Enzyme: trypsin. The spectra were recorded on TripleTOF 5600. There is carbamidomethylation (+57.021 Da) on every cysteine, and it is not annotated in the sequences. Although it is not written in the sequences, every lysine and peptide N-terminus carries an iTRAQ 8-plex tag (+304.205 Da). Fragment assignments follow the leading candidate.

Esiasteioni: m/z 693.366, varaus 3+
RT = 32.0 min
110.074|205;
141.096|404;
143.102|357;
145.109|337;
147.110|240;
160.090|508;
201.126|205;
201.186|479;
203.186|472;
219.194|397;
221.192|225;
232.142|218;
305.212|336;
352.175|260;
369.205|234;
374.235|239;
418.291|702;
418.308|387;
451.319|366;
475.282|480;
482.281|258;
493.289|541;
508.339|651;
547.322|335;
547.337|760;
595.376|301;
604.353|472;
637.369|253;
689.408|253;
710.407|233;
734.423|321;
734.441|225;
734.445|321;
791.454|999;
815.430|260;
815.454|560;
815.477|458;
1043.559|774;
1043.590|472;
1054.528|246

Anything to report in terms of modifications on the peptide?
No, none to report.

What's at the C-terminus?
R, arginine.

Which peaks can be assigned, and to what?
  232.142 y2
  369.205 y3
  482.281 y4
  595.376 y5
  710.407 y6
  1054.528 y9
  493.289 b2
  689.408 b4
  352.175 y3-NH3
  475.282 b2-H2O
  110.074 imm. H
  305.212 tag ion

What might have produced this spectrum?
STPVTSFTNEDLLHGR
Estimated probability: 99%
Competing matches: none

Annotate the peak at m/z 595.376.
The ion y5 accounts for m/z 595.376: the last 5 residues (LLHGR), charge 1+.